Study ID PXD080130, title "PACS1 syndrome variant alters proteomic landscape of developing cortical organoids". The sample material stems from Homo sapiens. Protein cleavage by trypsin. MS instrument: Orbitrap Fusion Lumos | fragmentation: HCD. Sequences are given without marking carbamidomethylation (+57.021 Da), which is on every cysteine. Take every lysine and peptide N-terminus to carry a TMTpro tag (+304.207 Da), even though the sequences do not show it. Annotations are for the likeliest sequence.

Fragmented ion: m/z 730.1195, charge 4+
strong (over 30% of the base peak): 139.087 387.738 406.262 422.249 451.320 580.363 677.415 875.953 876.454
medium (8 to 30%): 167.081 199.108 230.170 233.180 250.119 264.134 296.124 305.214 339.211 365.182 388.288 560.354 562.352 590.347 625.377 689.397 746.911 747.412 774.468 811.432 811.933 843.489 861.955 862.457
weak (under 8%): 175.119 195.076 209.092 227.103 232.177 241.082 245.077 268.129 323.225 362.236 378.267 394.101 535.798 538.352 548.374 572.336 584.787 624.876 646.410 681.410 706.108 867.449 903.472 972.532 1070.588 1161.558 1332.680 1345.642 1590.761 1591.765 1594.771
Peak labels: y1 +K = 451.320; y2 +E = 580.363; y3 +P = 677.415; y3 2+ = 339.211; y4 +P = 774.468; y4 2+ = 387.738; b1 +T = 406.262; b3 +PS = 590.347; b5 2+ +PK = 560.354; b6 2+ +E = 624.876; b7 2+ +E = 689.397; b8 2+ +D = 746.911; b9 2+ +E = 811.432; b10 2+ +E = 875.953; y5-H3PO4 = 843.489; y5-H3PO4 2+ = 422.249; y6-H3PO4 = 972.532; b3-H2O = 572.336; a1 = 378.267; a3 = 562.352; internal EP-CO = 199.108; internal EP-H2O = 209.092; internal EP = 227.103; internal ED = 245.077; internal PES[+79.9663] = 394.101; internal PKEED = 903.472; intact tag = 305.214; b6 2+ iso1 = 625.377; b8 2+ iso1 = 747.412; b9 2+ iso1 = 811.933; b10 2+ iso1 = 876.454
Rank 1: TPSPKEEDEEPES[+79.9663]PPEK (high, 99%)
Elemental formula: C105[13C]21H201N22[15N]6O47P
Calculated monoisotopic mass: 2916.4463 Da
Mass error: +0.9 ppm
Bonds covered: 12 of 16
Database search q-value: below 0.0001
From protein: Nuclear ubiquitous casein and cyclin-dependent kinase substrate 1 (NUCKS1, Q9H1E3)
Taxon: Homo sapiens
Observed mass: 2916.449 Da